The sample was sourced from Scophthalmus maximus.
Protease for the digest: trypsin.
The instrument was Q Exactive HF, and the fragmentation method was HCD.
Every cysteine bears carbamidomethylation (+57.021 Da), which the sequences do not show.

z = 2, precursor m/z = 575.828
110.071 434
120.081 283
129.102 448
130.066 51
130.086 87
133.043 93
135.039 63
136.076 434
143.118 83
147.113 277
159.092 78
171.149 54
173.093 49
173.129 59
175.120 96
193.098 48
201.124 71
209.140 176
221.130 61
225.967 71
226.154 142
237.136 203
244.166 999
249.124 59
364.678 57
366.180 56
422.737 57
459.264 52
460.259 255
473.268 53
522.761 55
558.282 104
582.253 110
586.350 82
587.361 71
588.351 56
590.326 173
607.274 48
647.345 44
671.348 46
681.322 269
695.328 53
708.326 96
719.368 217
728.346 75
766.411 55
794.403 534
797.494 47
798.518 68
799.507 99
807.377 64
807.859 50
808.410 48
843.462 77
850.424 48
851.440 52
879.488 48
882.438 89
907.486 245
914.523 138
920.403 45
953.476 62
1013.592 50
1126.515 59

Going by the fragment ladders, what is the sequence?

The 2+ precursor at m/z 575.828 corresponds to a neutral mass of 1149.641 Da.

From the C-terminus, the y series, with water plus one proton (19.018) as its origin:
y1 147.113: +128.095 = K
y2 244.166: +97.053 = P
y? 914.523: +670.357 = a gap, not read here
y? 1013.592: +99.069 = V
From the last y ion up to MH+: 137.06 = H

b ions: N-terminus first, starting mass one proton (1.007):
b2 237.136: +236.129 = a gap, perhaps H + V
b3 366.180: +129.044 = E
b5 582.253: +216.073 = a gap, perhaps D + T, or E + S
b6 681.322: +99.069 = V
b7 794.403: +113.081 = L/I
b8 907.486: +113.083 = L/I
Beyond the last b ion, up to the whole peptide (MH+, less water): 225.15 = a gap, perhaps K + P

Combined: HVE<216.073>VLLPK. These steps give only the mass of each gap. Any L could be I.

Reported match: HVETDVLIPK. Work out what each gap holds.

216.073 = TD (calculated 216.075)
Its calculated mass is 1149.639 Da, and the precursor gives 1149.641.

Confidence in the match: 0.99
Fragment annotation:
ion	m/z
immonium H	110.07
y(1)-H2O	129.10
y(1)-NH3	130.09
y(1)	147.11
a(2)	209.14
y(2)-H2O	226.15
b(2)	237.14
y(2)	244.17
b(3)	366.18
b(5)	582.25
b(6)	681.32
a(7)	766.41
b(7)	794.40
b(8)	907.49
y(8)	914.52
y(9)	1013.59
Likely co-fragmented peptide: IDEDKDGFVTAEEMK/3 at m/z 576.27, with y(5) 607.27, y(6) 708.33, b(8) 920.40, y(10) 1126.52